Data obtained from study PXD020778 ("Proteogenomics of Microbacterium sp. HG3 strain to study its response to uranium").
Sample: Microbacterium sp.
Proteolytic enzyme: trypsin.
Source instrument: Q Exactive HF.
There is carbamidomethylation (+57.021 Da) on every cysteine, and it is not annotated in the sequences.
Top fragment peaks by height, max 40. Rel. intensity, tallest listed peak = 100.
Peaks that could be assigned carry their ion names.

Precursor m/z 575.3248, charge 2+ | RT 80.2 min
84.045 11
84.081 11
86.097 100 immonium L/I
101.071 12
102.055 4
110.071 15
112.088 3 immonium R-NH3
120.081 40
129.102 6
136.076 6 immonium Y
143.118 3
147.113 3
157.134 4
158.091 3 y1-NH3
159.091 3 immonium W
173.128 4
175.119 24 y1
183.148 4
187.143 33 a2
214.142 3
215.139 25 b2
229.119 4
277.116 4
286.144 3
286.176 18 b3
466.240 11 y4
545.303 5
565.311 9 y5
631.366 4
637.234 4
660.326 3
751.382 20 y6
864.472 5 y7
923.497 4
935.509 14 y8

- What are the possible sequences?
  1) TLALWVAYGR (prob. 99%)

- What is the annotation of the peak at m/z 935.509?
  That peak, m/z 935.509, is y8: the last 8 residues (ALWVAYGR), charge 1+.

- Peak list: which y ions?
  y1, y4, y5, y6, y7 and y8.